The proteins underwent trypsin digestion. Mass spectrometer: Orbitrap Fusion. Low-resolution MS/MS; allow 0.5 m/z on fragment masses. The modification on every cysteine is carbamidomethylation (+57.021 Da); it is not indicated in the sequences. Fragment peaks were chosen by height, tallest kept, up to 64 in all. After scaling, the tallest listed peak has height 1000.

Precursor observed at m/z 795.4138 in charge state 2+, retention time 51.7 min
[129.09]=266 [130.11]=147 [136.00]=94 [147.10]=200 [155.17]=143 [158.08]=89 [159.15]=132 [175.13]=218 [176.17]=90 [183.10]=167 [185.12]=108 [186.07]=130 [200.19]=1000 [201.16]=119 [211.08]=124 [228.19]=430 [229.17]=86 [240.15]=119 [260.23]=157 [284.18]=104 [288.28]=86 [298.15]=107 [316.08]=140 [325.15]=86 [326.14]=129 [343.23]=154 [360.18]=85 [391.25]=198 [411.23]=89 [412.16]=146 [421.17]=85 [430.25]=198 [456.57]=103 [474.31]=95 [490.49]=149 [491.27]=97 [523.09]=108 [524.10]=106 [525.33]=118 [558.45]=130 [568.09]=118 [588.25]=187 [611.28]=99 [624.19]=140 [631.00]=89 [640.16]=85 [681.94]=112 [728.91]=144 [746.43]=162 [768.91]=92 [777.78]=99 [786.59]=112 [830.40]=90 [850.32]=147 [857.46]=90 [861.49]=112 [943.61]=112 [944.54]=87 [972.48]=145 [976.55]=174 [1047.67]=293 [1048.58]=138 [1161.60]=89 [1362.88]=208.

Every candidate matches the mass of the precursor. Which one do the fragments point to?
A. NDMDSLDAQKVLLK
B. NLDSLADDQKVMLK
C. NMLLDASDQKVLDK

B, NLDSLADDQKVMLK.

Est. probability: 0.99
Fragment matches: a2 200.19; b2 228.19; y9 1047.67; y1-H2O 129.09; y12 1362.88; y1 147.10; y3 391.25; b4 430.25; y8 976.55; y6 746.43; y2 260.23; b3 343.23; y4 490.49; b4-H2O 412.16; b9 972.48; y9 M+1 1048.58; b3-NH3 326.14; b2-NH3 211.08; b5-H2O 525.33; parent-H2O 2+ 786.59; y7 861.49; y12 2+ 681.94; b3-H2O 325.15